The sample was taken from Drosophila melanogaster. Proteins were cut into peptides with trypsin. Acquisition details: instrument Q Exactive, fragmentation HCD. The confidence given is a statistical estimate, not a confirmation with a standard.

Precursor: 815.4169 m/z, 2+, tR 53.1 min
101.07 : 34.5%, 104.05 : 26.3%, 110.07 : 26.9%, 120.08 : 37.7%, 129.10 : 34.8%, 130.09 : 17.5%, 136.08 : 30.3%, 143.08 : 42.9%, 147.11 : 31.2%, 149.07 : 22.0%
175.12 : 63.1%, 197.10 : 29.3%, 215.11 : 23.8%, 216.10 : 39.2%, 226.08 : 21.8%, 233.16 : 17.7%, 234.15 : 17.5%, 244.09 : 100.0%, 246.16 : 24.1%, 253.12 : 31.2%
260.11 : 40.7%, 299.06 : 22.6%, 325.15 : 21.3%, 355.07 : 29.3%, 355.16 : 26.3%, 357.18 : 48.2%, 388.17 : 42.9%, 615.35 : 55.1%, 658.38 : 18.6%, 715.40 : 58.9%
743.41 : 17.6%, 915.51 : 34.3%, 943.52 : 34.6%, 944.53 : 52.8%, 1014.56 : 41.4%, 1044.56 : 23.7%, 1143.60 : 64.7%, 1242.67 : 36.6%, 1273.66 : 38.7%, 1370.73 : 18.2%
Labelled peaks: 147.11 -> y1 +K, 658.38 -> y6, 715.40 -> y7 +G, 915.51 -> y9 +SI, 1044.56 -> y10 +E, 1273.66 -> y12 +TQ, 244.09 -> b2 +NE, 357.18 -> b3 +I, 129.10 -> y1-H2O, 130.09 -> y1-NH3, 226.08 -> b2-H2O, 216.10 -> a2, 101.07 -> imm. Q
Putative peptide: NEITQESIGPTELAK, 99%
Molecular formula: C69H116N18O27
Theoretical neutral mass: 1628.8257 Da
Share of listed intensity explained: 36%
Cleavages seen: 7 of 14
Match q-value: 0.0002